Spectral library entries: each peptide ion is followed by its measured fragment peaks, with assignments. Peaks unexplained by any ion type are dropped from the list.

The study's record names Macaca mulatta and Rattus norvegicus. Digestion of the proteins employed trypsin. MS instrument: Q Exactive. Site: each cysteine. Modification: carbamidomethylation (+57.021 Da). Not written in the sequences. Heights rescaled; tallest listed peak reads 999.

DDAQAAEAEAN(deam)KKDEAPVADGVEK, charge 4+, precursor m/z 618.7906
```
203.066;510 = a2
231.060;999 = b2
244.092;95 = internal-ADG
258.145;80 = y2-18
271.139;236 = internal-AQA
272.123;266 = internal-AAE
302.097;284 = b3
375.222;96 = y3
407.718;377 = y8^2
432.244;324 = y4
547.268;137 = y5
717.370;264 = y7
786.404;127 = y15^2
814.430;954 = y8
885.464;119 = y9
886.444;245 = y17^2
950.972;99 = y18^2
986.480;86 = y19^2
1129.545;92 = y11
```
Assignment confidence: high, 90%